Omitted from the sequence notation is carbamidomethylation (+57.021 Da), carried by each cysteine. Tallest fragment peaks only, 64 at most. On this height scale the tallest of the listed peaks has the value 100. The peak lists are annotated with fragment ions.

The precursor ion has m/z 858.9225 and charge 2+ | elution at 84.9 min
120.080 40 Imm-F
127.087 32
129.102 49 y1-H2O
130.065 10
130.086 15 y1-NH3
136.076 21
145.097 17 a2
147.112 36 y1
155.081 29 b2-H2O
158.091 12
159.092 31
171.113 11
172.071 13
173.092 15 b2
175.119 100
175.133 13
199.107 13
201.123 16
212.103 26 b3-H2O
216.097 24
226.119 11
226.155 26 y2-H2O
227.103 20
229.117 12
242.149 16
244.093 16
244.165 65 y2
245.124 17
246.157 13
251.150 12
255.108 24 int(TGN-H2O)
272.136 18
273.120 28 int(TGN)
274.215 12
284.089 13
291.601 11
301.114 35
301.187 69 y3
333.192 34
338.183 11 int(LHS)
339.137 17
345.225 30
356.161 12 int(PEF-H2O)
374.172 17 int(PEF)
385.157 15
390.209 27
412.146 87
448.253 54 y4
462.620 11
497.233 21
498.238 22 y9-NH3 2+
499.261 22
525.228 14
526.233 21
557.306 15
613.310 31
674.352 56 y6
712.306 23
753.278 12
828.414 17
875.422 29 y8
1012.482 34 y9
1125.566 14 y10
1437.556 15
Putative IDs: {"ATGNTFLHSNPEFGPK": "99%"}
Explained intensity: 43%; Bonds covered: 9 of 15; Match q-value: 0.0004; Measured neutral mass: 1715.830 Da; Order not fixed by the main ion series: A1-T2, G3-F6, S9-N10, P11-E12

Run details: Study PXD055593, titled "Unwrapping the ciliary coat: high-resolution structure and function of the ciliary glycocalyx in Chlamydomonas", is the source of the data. Taxonomy: Chlamydomonas reinhardtii. Recorded for this sample: strain: M32; genotype: wild type; material: isolated cilia. Protease used: trypsin. Precursors were fragmented using HCD; instrument: Q Exactive HF.